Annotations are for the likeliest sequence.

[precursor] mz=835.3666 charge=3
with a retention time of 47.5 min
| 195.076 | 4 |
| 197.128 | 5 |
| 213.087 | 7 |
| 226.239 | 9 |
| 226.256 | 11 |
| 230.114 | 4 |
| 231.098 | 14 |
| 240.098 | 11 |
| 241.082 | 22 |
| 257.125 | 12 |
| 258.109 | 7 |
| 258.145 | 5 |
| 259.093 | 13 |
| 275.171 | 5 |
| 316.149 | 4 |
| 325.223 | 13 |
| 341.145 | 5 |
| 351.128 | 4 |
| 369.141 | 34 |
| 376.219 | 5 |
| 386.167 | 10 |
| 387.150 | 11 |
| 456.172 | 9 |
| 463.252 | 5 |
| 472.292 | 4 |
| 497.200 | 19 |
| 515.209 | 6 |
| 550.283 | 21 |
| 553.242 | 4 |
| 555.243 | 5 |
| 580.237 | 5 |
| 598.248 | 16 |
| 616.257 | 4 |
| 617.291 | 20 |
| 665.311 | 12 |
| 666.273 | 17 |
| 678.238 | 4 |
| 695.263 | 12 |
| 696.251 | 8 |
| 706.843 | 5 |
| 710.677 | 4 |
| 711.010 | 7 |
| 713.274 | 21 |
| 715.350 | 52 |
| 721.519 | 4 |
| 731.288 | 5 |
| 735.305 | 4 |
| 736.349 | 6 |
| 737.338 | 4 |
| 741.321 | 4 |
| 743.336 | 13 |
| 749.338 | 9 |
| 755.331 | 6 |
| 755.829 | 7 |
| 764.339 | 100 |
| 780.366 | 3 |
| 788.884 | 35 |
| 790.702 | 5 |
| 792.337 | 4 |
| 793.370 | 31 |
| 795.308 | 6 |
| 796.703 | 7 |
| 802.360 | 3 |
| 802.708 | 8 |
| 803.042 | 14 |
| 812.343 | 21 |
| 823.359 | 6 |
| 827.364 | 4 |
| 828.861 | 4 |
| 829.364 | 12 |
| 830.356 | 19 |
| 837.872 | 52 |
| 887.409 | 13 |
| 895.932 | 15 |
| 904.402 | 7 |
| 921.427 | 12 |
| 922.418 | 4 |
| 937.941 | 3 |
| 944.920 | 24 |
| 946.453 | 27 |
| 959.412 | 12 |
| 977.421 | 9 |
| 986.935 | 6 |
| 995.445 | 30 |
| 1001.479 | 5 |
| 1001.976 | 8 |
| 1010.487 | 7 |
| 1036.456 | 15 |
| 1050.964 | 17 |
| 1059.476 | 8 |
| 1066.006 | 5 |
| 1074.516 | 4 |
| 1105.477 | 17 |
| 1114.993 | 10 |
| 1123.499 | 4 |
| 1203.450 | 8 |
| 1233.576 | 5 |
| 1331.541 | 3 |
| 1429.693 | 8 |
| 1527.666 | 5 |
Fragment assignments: y2 (275.171) | y3 (376.219) | y4 (463.252) | y5 (550.283) | y6 (665.311) | y7 (736.349) | y8 (793.370) | y9 (921.427) | y10 (1036.456) | y11 (1203.450) | y12 (1331.541) | y12++ (666.273) | y14 (1527.666) | y14++ (764.339) | y15++ (837.872) | y16++ (887.409) | y17++ (944.920) | y18++ (995.445) | y19++ (1059.476) | y20++ (1123.499) | y20+++ (749.338) | b2 (259.093) | b3 (387.150) | b4 (515.209) | b5 (616.257) | b6 (731.288) | b7 (830.356) | b8 (977.421) | b13++ (792.337) | y2-NH3 (258.145) | y9-NH3 (904.402) | y11-H3PO4 (1105.477) | y11-H3PO4++ (553.242) | y12-H3PO4 (1233.576) | y12-H3PO4++ (617.291) | y14-H3PO4 (1429.693) | y14-H3PO4++ (715.350) | y14-H2O++ (755.331) | y14-NH3++ (755.829) | y15-H3PO4++ (788.884) | y15-H2O++ (828.861) | y17-H3PO4++ (895.932) | y18-H3PO4++ (946.453) | y18-NH3++ (986.935) | y19-H3PO4++ (1010.487) | y19-NH3++ (1050.964) | y20-H3PO4++ (1074.516) | y20-NH3++ (1114.993) | b2-H2O (241.082) | b3-H2O (369.141) | b4-H2O (497.200) | b5-H2O (598.248) | b6-H2O (713.274) | b7-H2O (812.343) | b8-H2O (959.412) | a2 (231.098) | a7 (802.360) | precursor-H3PO4+++ (802.708) | precursor-H2O+++ (829.364) | int. PV (197.128) | int. QT (230.114) | int. EQ-H2O (240.098) | int. QQ (257.125) | int. EQ (258.109) | int. TDV (316.149) | int. PVK (325.223) | int. EQQ (386.167) | int. FPVK (472.292) | int. PVKS[+79.9663]DQ (735.305) | precursor-H3PO4+++ isotope (803.042)
Best hit: EEQQTDVFPVKS[+79.9663]DQGADSSTQK, 0.99
Modifications: phosphorylation on S12; Molecular formula: C100H159N28O45P; Calculated monoisotopic mass: 2503.0752 Da; Matched intensity: 85%; Precursor neutral mass: 2503.078 Da

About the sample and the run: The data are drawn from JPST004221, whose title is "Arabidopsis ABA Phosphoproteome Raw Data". The sample is from Arabidopsis thaliana. Sample conditions: strain: Col-0; genotype: wild type; material: shoot; treatment: abscisic acid (ABA); dose: 50 µM; time: 90 min; extract: phosphopeptide enrichment (HAMMOC). Digestion protease: trypsin. The fragmentation method was HCD, and the measurements were made on Q Exactive.